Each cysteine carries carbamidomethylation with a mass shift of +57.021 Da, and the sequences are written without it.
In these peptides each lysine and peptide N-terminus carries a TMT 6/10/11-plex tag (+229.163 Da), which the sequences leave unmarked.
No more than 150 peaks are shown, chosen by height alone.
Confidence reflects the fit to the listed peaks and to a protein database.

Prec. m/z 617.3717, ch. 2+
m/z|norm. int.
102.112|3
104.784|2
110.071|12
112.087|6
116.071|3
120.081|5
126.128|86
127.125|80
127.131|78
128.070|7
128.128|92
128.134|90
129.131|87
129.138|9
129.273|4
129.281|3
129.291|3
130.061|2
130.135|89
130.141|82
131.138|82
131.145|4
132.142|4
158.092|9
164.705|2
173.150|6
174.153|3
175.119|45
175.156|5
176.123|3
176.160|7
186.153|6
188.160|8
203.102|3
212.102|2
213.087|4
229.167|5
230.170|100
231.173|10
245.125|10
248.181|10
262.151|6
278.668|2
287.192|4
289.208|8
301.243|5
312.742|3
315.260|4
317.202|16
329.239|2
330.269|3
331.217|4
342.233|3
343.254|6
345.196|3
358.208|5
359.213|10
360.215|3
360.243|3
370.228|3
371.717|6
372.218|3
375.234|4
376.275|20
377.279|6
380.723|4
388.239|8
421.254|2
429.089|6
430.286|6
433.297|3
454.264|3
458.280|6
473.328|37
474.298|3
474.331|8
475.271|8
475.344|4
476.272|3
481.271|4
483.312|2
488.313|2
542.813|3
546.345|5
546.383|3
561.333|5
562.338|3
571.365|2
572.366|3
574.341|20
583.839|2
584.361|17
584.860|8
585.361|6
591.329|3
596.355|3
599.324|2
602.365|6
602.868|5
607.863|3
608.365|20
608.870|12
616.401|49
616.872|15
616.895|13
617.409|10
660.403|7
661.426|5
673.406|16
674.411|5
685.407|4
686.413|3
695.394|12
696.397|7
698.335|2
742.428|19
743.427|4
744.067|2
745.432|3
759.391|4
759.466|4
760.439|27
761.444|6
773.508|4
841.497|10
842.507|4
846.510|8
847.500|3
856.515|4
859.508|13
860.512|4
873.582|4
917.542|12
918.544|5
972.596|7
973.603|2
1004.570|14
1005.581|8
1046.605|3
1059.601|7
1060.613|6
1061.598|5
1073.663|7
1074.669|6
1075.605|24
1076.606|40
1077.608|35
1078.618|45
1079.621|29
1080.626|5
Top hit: SASVVSVISR [high, 99%]
Modified residues: only the fixed ones
Theoretical neutral mass: 1232.7291 Da
Error: -0.2 ppm
Share of listed intensity explained: 64%
Protein match: Dolichyl-diphosphooligosaccharide--protein glycosyltransferase subunit DAD1 (Dad1, P61805)
Organism: Rattus norvegicus
Fragment ions: 175.12 is y1, 262.15 is y2, 375.23 is y3, 474.30 is y4, 561.33 is y5, 660.40 is y6, 759.47 is y7, 846.51 is y8, 917.54 is y9, 317.20 is b1, 388.24 is b2, 475.27 is b3, 574.34 is b4, 673.41 is b5, 760.44 is b6, 859.51 is b7, 972.60 is b8, 158.09 is y1-NH3, 245.13 is y2-NH3, 358.21 is y3-NH3, 370.23 is b2-H2O, 742.43 is b6-H2O, 841.50 is b7-H2O, 289.21 is a1, 360.24 is a2, 546.35 is a4, 608.37 is p-H2O 2+, 112.09 is R-NH3 immonium, 230.17 is intact tag, 126.13 is reporter, 127.13 is reporter, 127.13 is reporter, 128.13 is reporter, 128.13 is reporter, 129.13 is reporter, 129.14 is reporter, 130.14 is reporter, 130.14 is reporter, 131.14 is reporter, 131.15 is reporter, 132.14 is reporter iso1, 176.12 is y1 iso1, 231.17 is intact tag iso1, 476.27 is b3 iso1, 562.34 is y5 iso1, 608.87 is p-H2O 2+ iso1, 674.41 is b5 iso1, 743.43 is b6-H2O iso1, 761.44 is b6 iso1, 842.51 is b7-H2O iso1, 860.51 is b7 iso1, 918.54 is y9 iso1, 973.60 is b8 iso1

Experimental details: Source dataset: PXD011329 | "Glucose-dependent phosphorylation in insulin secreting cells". The sample is from Rattus norvegicus. Conditions of this sample: strain: INS-1E; material: cell lysate; medium: Krebs-Ringer bicarbonate HEPES buffer; multiplexed conditions: high glucose 16.7 mM and low glucose 2.5 mM at 5, 30 and 60 min. Proteins were subjected to digestion with trypsin. Spectra from LTQ Orbitrap Elite.